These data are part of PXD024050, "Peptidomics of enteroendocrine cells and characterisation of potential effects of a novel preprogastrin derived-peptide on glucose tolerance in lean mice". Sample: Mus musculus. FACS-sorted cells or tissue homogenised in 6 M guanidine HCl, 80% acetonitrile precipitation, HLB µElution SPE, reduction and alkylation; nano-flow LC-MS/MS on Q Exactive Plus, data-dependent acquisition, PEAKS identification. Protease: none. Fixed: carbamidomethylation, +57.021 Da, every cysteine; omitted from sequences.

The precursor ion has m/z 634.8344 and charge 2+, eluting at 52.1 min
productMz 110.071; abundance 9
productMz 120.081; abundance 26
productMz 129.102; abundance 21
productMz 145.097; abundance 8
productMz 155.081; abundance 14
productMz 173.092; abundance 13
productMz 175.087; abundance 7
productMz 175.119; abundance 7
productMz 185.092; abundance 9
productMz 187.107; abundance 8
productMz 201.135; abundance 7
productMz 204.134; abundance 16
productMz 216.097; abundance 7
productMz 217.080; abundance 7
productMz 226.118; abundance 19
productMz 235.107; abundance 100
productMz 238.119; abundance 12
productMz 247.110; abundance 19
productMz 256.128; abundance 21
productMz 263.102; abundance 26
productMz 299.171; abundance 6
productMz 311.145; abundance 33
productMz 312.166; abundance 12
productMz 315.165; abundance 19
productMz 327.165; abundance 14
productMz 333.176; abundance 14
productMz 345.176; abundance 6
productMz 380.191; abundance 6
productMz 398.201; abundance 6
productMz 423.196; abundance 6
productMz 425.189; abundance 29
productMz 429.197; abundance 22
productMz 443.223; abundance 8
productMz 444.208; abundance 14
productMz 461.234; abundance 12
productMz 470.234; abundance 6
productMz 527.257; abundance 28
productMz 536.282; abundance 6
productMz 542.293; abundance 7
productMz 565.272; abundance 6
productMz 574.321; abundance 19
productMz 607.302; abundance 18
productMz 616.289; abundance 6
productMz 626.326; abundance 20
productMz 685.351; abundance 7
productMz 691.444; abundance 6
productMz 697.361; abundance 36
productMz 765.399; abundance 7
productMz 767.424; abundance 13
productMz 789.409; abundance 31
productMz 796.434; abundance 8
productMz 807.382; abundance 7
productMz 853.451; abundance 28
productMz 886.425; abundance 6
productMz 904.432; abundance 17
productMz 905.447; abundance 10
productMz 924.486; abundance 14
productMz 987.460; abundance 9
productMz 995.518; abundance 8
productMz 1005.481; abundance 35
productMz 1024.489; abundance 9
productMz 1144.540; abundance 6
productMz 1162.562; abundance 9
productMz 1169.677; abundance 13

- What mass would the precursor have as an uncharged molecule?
  M = (m/z − 1.00728) × 2 = 1267.654 Da.

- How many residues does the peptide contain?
  A total of 15 residues.

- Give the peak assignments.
  y3 +VGH	312.166
y5 +SA	470.234
y6 +G	527.257
y7 +V	626.326
y8 +A	697.361
y9 +V	796.434
y10 +G	853.451
y11 +A	924.486
y12 +A	995.518
b2 +AT	173.092
b4 +TA	345.176
b2-H2O	155.081
b3-H2O	256.128
b4-H2O	327.165
b5-H2O	398.201
a2	145.097
int. GSA	216.097
int. AAGV	299.171
int. AVGS	315.165
Imm-H	110.071

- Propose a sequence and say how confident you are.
  ATTAAGVAVGSAVGH 99%

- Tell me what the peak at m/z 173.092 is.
  The identity of the m/z 173.092 peak is b2: the first 2 residues (AT), charge 1+.

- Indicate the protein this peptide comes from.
  Coiled-coil-helix-coiled-coil-helix domain-containing protein 2 (Chchd2, Q9D1L0), residues 60 to 74; number of other genes with the same peptide: 2.

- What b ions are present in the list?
  b2 and b4.